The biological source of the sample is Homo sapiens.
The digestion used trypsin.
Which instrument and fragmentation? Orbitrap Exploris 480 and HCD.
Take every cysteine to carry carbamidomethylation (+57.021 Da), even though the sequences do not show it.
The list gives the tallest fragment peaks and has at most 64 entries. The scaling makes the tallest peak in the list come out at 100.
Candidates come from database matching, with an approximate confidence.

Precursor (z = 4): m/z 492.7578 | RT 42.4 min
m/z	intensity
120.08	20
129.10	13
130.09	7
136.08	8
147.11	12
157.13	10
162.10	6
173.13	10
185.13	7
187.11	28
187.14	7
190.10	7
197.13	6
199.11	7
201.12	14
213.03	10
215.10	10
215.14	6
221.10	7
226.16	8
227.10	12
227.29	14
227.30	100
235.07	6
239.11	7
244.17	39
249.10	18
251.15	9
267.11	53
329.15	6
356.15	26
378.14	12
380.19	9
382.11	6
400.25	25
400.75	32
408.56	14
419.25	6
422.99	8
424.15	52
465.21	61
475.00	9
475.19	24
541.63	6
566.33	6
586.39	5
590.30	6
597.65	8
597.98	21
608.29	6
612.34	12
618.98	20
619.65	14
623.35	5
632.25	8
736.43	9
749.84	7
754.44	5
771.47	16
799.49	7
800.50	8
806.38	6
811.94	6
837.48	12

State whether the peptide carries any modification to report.
Yes, this peptide carries oxidation on M3 and oxidation on M4.

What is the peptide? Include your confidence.
LSM(+15.99)M(+15.99)IHPAAFTLEHIPK
Estimated confidence: high

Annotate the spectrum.
  120.08 immonium F
  129.10 y1-H2O
  130.09 y1-NH3
  147.11 y1
  173.13 a2
  201.12 b2
  226.16 y2-H2O
  244.17 y2
  408.56 y11+++
  419.25 y7++
  612.34 y11++
  618.98 y16+++
  623.35 y5
  736.43 y6
  806.38 b14++
  837.48 y7

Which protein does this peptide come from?
SUN domain-containing protein 1 (SUN1, O94901), residues 682 to 698.

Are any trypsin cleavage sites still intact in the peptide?
Count: 0.

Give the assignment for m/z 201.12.
The identity of the m/z 201.12 peak is b2: the first 2 residues (LS), charge 1+.